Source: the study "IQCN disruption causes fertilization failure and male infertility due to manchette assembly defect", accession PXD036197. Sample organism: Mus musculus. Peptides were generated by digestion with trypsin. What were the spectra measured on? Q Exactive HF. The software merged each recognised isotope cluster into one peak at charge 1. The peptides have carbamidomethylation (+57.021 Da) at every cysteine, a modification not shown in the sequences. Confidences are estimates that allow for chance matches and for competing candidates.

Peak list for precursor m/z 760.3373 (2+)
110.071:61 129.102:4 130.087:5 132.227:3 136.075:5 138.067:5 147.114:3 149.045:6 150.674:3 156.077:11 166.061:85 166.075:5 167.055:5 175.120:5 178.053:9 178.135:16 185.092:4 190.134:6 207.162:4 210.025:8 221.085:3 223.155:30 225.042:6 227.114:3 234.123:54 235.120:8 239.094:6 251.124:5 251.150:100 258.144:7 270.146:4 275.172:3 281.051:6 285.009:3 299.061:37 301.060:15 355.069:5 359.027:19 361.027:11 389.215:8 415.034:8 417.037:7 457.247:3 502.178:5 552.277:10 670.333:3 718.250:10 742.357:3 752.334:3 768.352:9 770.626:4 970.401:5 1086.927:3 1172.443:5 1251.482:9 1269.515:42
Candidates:
1. IHPSDSDTN[+0.9840]YNQK (0.95)
Molecular formula: C63H94N18O26; Matched intensity: 44%; Bonds covered: 7 of 12; Order taken from the database: I1-H2, P3-D5, S6-D7, T8-N9
Peak labels:
110.071 61 Imm-H
129.102 4 y1-H2O+
130.087 5 y1-NH3+
132.227 3 none
136.075 5 Imm-Y
138.067 5 none
147.114 3 y1+
149.045 6 none
150.674 3 none
156.077 11 none
166.061 85 none
166.075 5 none
167.055 5 none
175.120 5 none
178.053 9 none
178.135 16 none
185.092 4 int PS
190.134 6 none
207.162 4 none
210.025 8 none
221.085 3 none
223.155 30 a2+
225.042 6 none
227.114 3 none
234.123 54 none
235.120 8 int HP
239.094 6 none
251.124 5 none
251.150 100 b2+
258.144 7 y2-NH3+
270.146 4 none
275.172 3 y2+
281.051 6 none
285.009 3 none
299.061 37 none
301.060 15 none
355.069 5 none
359.027 19 none
361.027 11 none
389.215 8 y3+
415.034 8 none
417.037 7 none
457.247 3 none
502.178 5 int PSDSD
552.277 10 y4+
670.333 3 none
718.250 10 none
742.357 3 none
752.334 3 b7+
768.352 9 y6+
770.626 4 none
970.401 5 y8+
1086.927 3 none
1172.443 5 none
1251.482 9 none
1269.515 42 y11+